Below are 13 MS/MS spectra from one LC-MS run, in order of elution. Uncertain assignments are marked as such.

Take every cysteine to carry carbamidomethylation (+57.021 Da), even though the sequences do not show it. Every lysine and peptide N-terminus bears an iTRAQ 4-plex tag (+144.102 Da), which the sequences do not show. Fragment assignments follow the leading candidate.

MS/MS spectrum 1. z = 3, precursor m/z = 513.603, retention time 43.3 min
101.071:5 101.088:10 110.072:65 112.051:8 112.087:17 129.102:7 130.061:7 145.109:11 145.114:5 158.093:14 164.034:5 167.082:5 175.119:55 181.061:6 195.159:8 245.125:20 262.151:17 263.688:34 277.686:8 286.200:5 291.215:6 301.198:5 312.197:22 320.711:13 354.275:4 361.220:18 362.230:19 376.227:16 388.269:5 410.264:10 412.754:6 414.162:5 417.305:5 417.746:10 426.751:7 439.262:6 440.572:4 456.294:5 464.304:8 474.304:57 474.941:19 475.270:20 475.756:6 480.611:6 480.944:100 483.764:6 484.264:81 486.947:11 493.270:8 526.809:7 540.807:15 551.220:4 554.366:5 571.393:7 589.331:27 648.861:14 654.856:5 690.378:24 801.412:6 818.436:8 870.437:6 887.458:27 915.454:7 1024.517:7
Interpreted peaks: 175.119 [y1] | 262.151 [y2] | 361.220 [y3] | 474.304 [y4] | 589.331 [y5] | 690.378 [y6] | 818.436 [y7] | 417.305 [b1] | 554.366 [b2] | 277.686 [b2 2+] | 158.093 [y1-NH3] | 245.125 [y2-NH3] | 456.294 [y4-H2O] | 801.412 [y7-NH3] | 887.458 [y8-H3PO4] | 1024.517 [y9-H3PO4] | 312.197 [b3-H3PO4 2+] | 376.227 [b4-H3PO4 2+] | 426.751 [b5-H3PO4 2+] | 484.264 [b6-H3PO4 2+] | 540.807 [b7-H3PO4 2+] | 480.944 [prec-H3PO4 3+] | 101.071 [imm(Q)] | 110.072 [imm(H)] | 112.087 [imm(R-NH3)] | 145.109 [cleaved tag]
Top candidate: KHS(ph)QTDLVSR (prob. 0.99)

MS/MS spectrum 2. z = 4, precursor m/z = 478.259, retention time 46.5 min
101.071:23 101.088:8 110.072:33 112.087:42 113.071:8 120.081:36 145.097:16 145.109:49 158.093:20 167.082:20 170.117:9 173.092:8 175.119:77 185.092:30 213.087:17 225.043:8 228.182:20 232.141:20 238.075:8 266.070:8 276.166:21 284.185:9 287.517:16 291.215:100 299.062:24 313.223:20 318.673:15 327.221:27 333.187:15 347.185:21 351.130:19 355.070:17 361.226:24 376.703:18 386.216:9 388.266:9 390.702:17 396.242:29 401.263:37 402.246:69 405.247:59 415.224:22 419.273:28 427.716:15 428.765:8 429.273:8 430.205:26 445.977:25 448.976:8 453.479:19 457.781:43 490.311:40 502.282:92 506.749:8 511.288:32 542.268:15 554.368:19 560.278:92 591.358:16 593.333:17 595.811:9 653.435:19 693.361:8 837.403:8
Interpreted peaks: 291.215 [y1] | 419.273 [y2] | 490.311 [y3] | 591.358 [y4] | 396.242 [y6 2+] | 502.282 [y8 2+] | 554.368 [b2] | 653.435 [b3] | 327.221 [b3 2+] | 560.278 [b7 2+] | 401.263 [y2-H2O] | 402.246 [y2-NH3] | 405.247 [b5-H3PO4 2+] | 511.288 [b7-H3PO4 2+] | 145.097 [internal-TA-CO] | 173.092 [internal-TA] | 185.092 [internal-PD-CO] | 213.087 [internal-PD] | 101.071 [imm(Q)] | 110.072 [imm(H)] | 145.109 [cleaved tag]
Top candidate: KHVSS(ph)PDVTTAQK (prob. 0.80); alternatively KHVS(ph)SPDVTTAQK (prob. 0.15)
Too few site-determining ions to place the modification firmly.

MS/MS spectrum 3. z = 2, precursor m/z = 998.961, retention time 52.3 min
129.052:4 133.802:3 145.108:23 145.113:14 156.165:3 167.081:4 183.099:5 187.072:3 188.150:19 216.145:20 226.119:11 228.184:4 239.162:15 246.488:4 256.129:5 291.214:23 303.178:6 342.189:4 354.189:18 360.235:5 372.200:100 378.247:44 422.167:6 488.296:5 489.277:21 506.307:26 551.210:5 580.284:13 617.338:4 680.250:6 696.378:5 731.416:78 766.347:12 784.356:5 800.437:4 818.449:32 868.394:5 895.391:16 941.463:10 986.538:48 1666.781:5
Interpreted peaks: 291.214 [y1] | 378.247 [y2] | 506.307 [y3] | 731.416 [y5] | 818.449 [y6] | 986.538 [y8] | 216.145 [b1] | 303.178 [b2] | 360.235 [y2-H2O] | 488.296 [y3-H2O] | 489.277 [y3-NH3] | 617.338 [y4-NH3] | 800.437 [y6-H2O] | 372.200 [b3-H3PO4] | 784.356 [b7-H3PO4] | 188.150 [a1] | 187.072 [internal-EG] | 226.119 [internal-PQ] | 256.129 [internal-PAS] | 145.108 [cleaved tag]
Top candidate: ASS(ph)PEGEEPASPQQSK (prob. 0.99)

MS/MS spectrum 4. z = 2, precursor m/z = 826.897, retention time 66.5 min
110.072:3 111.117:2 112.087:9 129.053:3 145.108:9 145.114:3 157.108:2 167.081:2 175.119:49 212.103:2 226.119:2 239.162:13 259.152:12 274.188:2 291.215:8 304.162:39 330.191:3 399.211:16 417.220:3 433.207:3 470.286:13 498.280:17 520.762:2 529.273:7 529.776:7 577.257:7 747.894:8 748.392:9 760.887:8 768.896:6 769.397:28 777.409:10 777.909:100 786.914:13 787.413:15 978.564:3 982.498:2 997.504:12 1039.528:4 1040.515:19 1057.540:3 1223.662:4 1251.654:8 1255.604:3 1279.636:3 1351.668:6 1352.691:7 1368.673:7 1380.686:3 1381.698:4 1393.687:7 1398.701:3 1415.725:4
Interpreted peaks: 175.119 [y1] | 304.162 [y2] | 433.207 [y3] | 577.257 [y5] | 1057.540 [y9] | 529.273 [y9 2+] | 259.152 [b1] | 330.191 [b2] | 157.108 [y1-H2O] | 1039.528 [y9-H2O] | 1040.515 [y9-NH3] | 520.762 [y9-NH3 2+] | 399.211 [b3-H3PO4] | 498.280 [b4-H3PO4] | 978.564 [b8-H3PO4] | 1251.654 [b11-H3PO4] | 777.909 [prec-H3PO4 2+] | 212.103 [internal-PN] | 112.087 [imm(R-NH3)] | 145.108 [cleaved tag] | 529.776 [y9 2+ isotope]
Top candidate: NAS(ph)VPNLRGSEER (prob. 0.99)

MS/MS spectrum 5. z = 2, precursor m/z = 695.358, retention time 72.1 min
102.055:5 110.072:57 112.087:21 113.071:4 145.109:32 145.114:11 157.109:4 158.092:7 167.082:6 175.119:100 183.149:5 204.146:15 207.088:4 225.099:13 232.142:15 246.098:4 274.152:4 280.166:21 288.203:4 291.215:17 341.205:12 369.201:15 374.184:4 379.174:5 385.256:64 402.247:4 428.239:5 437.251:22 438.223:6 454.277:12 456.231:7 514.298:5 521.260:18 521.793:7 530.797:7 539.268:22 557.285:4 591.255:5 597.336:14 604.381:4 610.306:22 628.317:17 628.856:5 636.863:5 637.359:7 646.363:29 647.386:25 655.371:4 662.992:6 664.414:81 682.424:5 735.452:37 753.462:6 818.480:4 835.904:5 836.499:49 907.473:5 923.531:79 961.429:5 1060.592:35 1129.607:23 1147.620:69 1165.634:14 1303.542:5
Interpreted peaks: 175.119 [y1] | 288.203 [y2] | 385.256 [y3] | 232.142 [b1] | 369.201 [b2] | 456.231 [b3] | 557.285 [b4] | 628.317 [b5] | 157.109 [y1-H2O] | 158.092 [y1-NH3] | 454.277 [y4-H3PO4] | 664.414 [y6-H3PO4] | 735.452 [y7-H3PO4] | 836.499 [y8-H3PO4] | 923.531 [y9-H3PO4] | 1060.592 [y10-H3PO4] | 530.797 [y10-H3PO4 2+] | 438.223 [b3-H2O] | 539.268 [b4-H2O] | 610.306 [b5-H2O] | 907.473 [b8-H3PO4] | 204.146 [a1] | 341.205 [a2] | 428.239 [a3] | 646.363 [prec-H3PO4 2+] | 207.088 [internal-HS-H2O] | 225.099 [internal-HS] | 110.072 [imm(H)] | 112.087 [imm(R-NH3)] | 145.109 [cleaved tag]
Top candidate: SHSTAPLS(ph)PLR (prob. 0.99)

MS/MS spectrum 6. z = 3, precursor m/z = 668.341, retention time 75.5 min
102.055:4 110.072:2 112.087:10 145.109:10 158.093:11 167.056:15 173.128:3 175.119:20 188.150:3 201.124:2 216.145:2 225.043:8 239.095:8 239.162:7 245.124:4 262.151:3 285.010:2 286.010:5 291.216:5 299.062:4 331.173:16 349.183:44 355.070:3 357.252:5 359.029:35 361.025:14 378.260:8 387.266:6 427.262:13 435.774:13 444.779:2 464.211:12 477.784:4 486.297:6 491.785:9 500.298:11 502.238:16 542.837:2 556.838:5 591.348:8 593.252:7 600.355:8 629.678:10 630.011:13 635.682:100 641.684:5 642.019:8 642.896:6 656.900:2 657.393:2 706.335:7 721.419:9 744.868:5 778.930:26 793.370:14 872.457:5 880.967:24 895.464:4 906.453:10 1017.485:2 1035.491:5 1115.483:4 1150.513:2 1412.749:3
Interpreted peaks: 175.119 [y1] | 262.151 [y2] | 349.183 [y3] | 464.211 [y4] | 593.252 [y5] | 706.335 [y6] | 793.370 [y7] | 906.453 [y8] | 1035.491 [y9] | 1150.513 [y10] | 158.093 [y1-NH3] | 245.124 [y2-NH3] | 331.173 [y3-H2O] | 1017.485 [y9-H2O] | 744.868 [y13-H3PO4 2+] | 378.260 [b4-H3PO4 2+] | 435.774 [b5-H3PO4 2+] | 500.298 [b6-H3PO4 2+] | 556.838 [b7-H3PO4 2+] | 600.355 [b8-H3PO4 2+] | 656.900 [b9-H3PO4 2+] | 721.419 [b10-H3PO4 2+] | 778.930 [b11-H3PO4 2+] | 635.682 [prec-H3PO4 3+] | 173.128 [internal-LS-CO] | 201.124 [internal-LS] | 102.055 [imm(E)] | 112.087 [imm(R-NH3)] | 145.109 [cleaved tag]
Top candidate: KIS(ph)RDELSLEDSSR (prob. 0.99)

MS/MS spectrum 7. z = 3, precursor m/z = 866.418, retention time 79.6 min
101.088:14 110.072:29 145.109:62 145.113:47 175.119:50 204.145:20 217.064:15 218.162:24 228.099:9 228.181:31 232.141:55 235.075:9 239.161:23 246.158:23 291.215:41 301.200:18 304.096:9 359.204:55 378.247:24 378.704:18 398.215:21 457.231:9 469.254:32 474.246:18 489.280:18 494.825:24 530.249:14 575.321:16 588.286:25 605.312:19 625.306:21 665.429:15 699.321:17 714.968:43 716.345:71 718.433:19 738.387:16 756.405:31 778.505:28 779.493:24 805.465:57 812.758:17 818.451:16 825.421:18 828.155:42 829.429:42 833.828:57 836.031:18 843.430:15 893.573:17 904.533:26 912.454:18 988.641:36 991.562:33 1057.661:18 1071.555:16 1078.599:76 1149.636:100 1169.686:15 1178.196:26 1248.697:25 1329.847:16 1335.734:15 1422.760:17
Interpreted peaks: 175.119 [y1] | 359.204 [y3] | 718.433 [y5] | 805.465 [y6] | 904.533 [y7] | 991.562 [y8] | 1078.599 [y9] | 1149.636 [y10] | 575.321 [y10 2+] | 1248.697 [y11] | 1335.734 [y12] | 1422.760 [y13] | 232.141 [b1] | 398.215 [b3-H3PO4] | 469.254 [b4-H3PO4] | 756.405 [b7-H3PO4] | 843.430 [b8-H3PO4] | 204.145 [a1] | 301.200 [a2] | 145.109 [cleaved tag]
Top candidate: SPS(ph)ASSLSSM(ox)SSVASSVSSKPSR (prob. 0.50); alternatively SPSAS(ph)SLSSM(ox)SSVASSVSSKPSR (prob. 0.35); alternatively SPSASS(ph)LSSM(ox)SSVASSVSSKPSR (prob. 0.15)
Too few site-determining ions to place the modification firmly.

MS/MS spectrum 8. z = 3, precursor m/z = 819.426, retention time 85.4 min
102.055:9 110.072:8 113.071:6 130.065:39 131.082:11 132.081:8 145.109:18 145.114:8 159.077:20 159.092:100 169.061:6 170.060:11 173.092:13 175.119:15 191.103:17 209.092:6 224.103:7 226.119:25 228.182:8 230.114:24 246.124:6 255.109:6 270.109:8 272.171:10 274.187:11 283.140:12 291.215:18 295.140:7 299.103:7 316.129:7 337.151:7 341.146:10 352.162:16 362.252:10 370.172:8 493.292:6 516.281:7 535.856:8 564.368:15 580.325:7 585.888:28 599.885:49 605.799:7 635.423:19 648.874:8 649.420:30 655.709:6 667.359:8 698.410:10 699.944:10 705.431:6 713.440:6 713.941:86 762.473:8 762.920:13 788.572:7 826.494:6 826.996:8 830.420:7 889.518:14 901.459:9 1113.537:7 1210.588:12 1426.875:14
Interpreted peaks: 191.103 [y2] | 788.572 [b3] | 648.874 [b8 2+] | 698.410 [b9 2+] | 173.092 [y2-H2O] | 230.114 [y3-H2O] | 535.856 [b6-H3PO4 2+] | 564.368 [b7-H3PO4 2+] | 599.885 [b8-H3PO4 2+] | 649.420 [b9-H3PO4 2+] | 1426.875 [b10-H3PO4] | 713.941 [b10-H3PO4 2+] | 762.473 [b11-H3PO4 2+] | 826.494 [b12-H3PO4 2+] | 131.082 [internal-GT-CO] | 159.077 [internal-GT] | 226.119 [internal-PQ] | 283.140 [internal-PQG] | 316.129 [internal-WE] | 370.172 [internal-PQGS] | 102.055 [imm(E)] | 159.092 [imm(W)] | 145.109 [cleaved tag] | 826.996 [b12-H3PO4 2+ isotope]
Top candidate: VKKVS(ph)NGAVEPQGSWEGTA (prob. 0.99)

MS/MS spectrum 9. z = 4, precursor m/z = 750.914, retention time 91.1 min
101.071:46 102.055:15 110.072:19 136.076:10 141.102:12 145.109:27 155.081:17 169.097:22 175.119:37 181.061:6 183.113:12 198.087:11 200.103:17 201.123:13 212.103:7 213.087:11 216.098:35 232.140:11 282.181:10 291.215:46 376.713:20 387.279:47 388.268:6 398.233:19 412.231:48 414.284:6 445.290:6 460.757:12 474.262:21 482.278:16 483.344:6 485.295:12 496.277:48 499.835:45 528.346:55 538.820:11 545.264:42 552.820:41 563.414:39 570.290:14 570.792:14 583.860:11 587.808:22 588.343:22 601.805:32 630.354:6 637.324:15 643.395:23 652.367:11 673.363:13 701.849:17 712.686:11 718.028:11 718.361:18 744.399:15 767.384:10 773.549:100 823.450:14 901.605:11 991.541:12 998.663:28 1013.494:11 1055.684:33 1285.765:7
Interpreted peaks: 291.215 [y1] | 563.414 [y2] | 773.549 [y4] | 387.279 [y4 2+] | 901.605 [y6] | 998.663 [y7] | 499.835 [y7 2+] | 1055.684 [y8] | 528.346 [y8 2+] | 1285.765 [y10] | 643.395 [y10 2+] | 232.140 [b1] | 485.295 [b3] | 545.264 [b9 2+] | 601.805 [b10 2+] | 637.324 [b11 2+] | 414.284 [y5-NH3 2+] | 583.860 [y9-H2O 2+] | 376.713 [b6-H3PO4 2+] | 823.450 [b7-H3PO4] | 412.231 [b7-H3PO4 2+] | 460.757 [b8-H3PO4 2+] | 991.541 [b9-H3PO4] | 496.277 [b9-H3PO4 2+] | 552.820 [b10-H3PO4 2+] | 588.343 [b11-H3PO4 2+] | 652.367 [b12-H3PO4 2+] | 141.102 [internal-AP-CO] | 155.081 [internal-GP] | 169.097 [internal-AP] | 183.113 [internal-VT-H2O] | 198.087 [internal-QS-H2O] | 200.103 [internal-AQ] | 201.123 [internal-VT] | 212.103 [internal-GPG] | 216.098 [internal-QS] | 282.181 [internal-PAI] | 483.344 [internal-PIK] | 101.071 [imm(Q)] | 102.055 [imm(E)] | 145.109 [cleaved tag]
Top candidate: SPRPTS(ph)APAIAQSQVTEGPGAPIKK (prob. 0.75); alternatively SPRPT(ph)SAPAIAQSQVTEGPGAPIKK (prob. 0.20)
Too few site-determining ions to place the modification firmly.

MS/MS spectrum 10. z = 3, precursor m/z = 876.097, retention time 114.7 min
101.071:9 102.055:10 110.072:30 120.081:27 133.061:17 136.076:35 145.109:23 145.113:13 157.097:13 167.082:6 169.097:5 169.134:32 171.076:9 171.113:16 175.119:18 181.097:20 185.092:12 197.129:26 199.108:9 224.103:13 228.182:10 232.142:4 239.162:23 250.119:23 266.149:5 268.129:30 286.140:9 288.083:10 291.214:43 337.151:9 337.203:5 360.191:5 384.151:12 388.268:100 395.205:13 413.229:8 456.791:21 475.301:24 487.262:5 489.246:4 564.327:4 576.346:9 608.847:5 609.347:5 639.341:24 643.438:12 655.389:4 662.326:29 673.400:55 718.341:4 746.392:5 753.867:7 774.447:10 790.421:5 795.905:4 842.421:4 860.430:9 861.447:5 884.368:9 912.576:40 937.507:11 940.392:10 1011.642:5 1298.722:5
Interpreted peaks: 291.214 [y1] | 388.268 [y2] | 475.301 [y3] | 576.346 [y4] | 673.400 [y5] | 337.203 [y5 2+] | 774.447 [y6] | 937.507 [y7] | 395.205 [b2] | 655.389 [y5-H2O] | 662.326 [b5-H3PO4] | 860.430 [b7-H3PO4] | 940.392 [b7-H2O] | 268.129 [internal-SPT-H2O] | 286.140 [internal-SPT] | 360.191 [internal-PVY] | 136.076 [imm(Y)] | 145.109 [cleaved tag]
Top candidate: YSPTS(ph)PTYSPTSPVYTPTSPK (prob. 0.70); alternatively YSPT(ph)SPTYSPTSPVYTPTSPK (prob. 0.15)
Too few site-determining ions to place the modification firmly.

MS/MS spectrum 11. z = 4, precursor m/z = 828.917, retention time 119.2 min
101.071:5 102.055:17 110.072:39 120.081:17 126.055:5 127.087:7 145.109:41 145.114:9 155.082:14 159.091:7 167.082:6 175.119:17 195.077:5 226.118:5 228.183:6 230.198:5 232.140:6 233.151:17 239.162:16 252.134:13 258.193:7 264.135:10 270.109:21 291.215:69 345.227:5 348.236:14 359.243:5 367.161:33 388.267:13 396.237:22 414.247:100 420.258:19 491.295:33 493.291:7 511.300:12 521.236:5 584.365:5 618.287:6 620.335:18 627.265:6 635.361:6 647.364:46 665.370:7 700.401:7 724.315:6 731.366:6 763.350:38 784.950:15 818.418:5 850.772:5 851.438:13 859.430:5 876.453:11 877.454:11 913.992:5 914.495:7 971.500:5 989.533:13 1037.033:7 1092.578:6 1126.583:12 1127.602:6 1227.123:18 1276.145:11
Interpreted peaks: 291.215 [y1] | 420.258 [y2] | 491.295 [y3] | 620.335 [y4] | 876.453 [y6] | 989.533 [y7] | 1126.583 [y8] | 784.950 [y11 2+] | 913.992 [y13 2+] | 971.500 [y14 2+] | 1092.578 [y16 2+] | 1227.123 [y19 2+] | 818.418 [y19 3+] | 850.772 [y20 3+] | 258.193 [b1] | 345.227 [b2] | 763.350 [b6] | 731.366 [y5-NH3] | 859.430 [y6-NH3] | 414.247 [b3-H3PO4] | 511.300 [b4-H3PO4] | 665.370 [b6-H3PO4] | 230.198 [a1] | 127.087 [internal-PG-CO] | 155.082 [internal-PG] | 252.134 [internal-PPG] | 270.109 [internal-PGD] | 367.161 [internal-PPGD] | 521.236 [internal-PGPPGD] | 627.265 [internal-PGDLED] | 101.071 [imm(Q)] | 102.055 [imm(E)] | 110.072 [imm(H)] | 145.109 [cleaved tag] | 877.454 [y6 isotope] | 914.495 [y13 2+ isotope]
Top candidate: ISS(ph)PPGPPGDLEDEEGLKHLQQEAEK (prob. 0.98)

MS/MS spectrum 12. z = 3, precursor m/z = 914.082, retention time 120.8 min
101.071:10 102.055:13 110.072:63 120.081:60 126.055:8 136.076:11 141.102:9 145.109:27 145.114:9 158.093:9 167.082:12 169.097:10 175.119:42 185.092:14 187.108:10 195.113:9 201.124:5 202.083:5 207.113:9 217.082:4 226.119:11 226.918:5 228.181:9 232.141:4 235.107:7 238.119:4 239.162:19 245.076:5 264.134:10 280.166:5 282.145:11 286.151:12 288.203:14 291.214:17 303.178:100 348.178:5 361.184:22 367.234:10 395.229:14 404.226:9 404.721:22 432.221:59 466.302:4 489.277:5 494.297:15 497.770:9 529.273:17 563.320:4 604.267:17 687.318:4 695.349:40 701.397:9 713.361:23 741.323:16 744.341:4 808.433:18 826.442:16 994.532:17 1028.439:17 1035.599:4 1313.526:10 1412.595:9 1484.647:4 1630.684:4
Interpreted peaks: 175.119 [y1] | 303.178 [y2] | 604.267 [y5] | 741.323 [y6] | 1028.439 [y9] | 232.141 [b1] | 361.184 [b2] | 432.221 [b3] | 529.273 [b4] | 713.361 [b6] | 826.442 [b7] | 158.093 [y1-NH3] | 286.151 [y2-NH3] | 1313.526 [y12-H2O] | 1412.595 [y13-H2O] | 695.349 [b6-H2O] | 808.433 [b7-H2O] | 994.532 [b9-H3PO4] | 404.226 [a3] | 141.102 [internal-AP-CO] | 167.082 [internal-PS-H2O] | 169.097 [internal-AP] | 185.092 [internal-PS] | 187.108 [internal-VS] | 195.113 [internal-PP] | 201.124 [internal-SL] | 217.082 [internal-SE] | 245.076 [internal-ED] | 264.134 [internal-PPS-H2O] | 282.145 [internal-PPS] | 395.229 [internal-PPSL] | 494.297 [internal-PPSLV] | 101.071 [imm(Q)] | 102.055 [imm(E)] | 110.072 [imm(H)] | 120.081 [imm(F)] | 145.109 [cleaved tag]
Top candidate: SEAPPSLVS(ph)FAVSSEGTEHGEDQR (prob. 0.40); alternatively SEAPPSLVSFAVS(ph)SEGTEHGEDQR (prob. 0.30); alternatively SEAPPSLVSFAVSS(ph)EGTEHGEDQR (prob. 0.25)
Too few site-determining ions to place the modification firmly.

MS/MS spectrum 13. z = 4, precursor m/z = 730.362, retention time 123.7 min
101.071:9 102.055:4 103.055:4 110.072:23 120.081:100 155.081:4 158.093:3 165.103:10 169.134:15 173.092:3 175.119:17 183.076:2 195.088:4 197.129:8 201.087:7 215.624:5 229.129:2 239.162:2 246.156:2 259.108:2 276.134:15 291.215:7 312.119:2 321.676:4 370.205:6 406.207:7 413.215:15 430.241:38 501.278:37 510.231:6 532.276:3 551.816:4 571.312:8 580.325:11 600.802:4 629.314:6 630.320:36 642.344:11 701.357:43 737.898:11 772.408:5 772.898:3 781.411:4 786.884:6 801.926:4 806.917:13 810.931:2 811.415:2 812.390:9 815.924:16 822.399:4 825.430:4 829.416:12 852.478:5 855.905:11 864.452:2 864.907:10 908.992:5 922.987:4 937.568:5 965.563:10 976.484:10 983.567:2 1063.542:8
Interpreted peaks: 175.119 [y1] | 246.156 [y2] | 430.241 [y4] | 215.624 [y4 2+] | 501.278 [y5] | 630.320 [y6] | 701.357 [y7] | 829.416 [y8] | 976.484 [y9] | 1063.542 [b8] | 532.276 [b8 2+] | 600.802 [b9 2+] | 629.314 [b10 2+] | 786.884 [b13 2+] | 158.093 [y1-NH3] | 229.129 [y2-NH3] | 413.215 [y4-NH3] | 812.390 [y8-NH3] | 406.207 [y8-H2O 2+] | 822.399 [y16-H2O 2+] | 571.312 [b4-H3PO4] | 642.344 [b5-H3PO4] | 321.676 [b5-H3PO4 2+] | 370.205 [b6-H3PO4 2+] | 852.478 [b7-H3PO4] | 965.563 [b8-H3PO4] | 551.816 [b9-H3PO4 2+] | 580.325 [b10-H3PO4 2+] | 737.898 [b13-H3PO4 2+] | 781.411 [b14-H3PO4 2+] | 864.907 [b15-H2O 2+] | 922.987 [b17-H3PO4 2+] | 169.134 [internal-PV-CO] | 173.092 [internal-AE-CO] | 183.076 [internal-AE-H2O] | 195.088 [internal-HG] | 197.129 [internal-PV] | 201.087 [internal-AE] | 276.134 [internal-FQ] | 101.071 [imm(Q)] | 102.055 [imm(E)] | 110.072 [imm(H)] | 120.081 [imm(F)]
Top candidate: RSNS(ph)APLIHGLSDSSPVFQAEAPSAR (prob. 0.75); alternatively RS(ph)NSAPLIHGLSDSSPVFQAEAPSAR (prob. 0.25)
Too few site-determining ions to place the modification firmly.

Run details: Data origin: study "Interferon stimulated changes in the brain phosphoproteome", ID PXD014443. Sample origin: Mus musculus. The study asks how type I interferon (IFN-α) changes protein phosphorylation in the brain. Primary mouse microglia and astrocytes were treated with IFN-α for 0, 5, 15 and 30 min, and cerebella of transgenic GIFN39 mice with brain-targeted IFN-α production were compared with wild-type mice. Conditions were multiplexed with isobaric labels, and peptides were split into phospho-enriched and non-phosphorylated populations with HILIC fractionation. Urea/thiourea lysis, reduction/alkylation, trypsin digestion, 4-plex iTRAQ labelling, phosphopeptide enrichment into single, multi and non-phosphorylated pools, offline HILIC fractionation (10 fractions), DDA on Q Exactive Plus. Conditions of this sample: material: primary astrocytes; extract: singly phosphorylated peptides; fraction: 2. Cleaved with trypsin.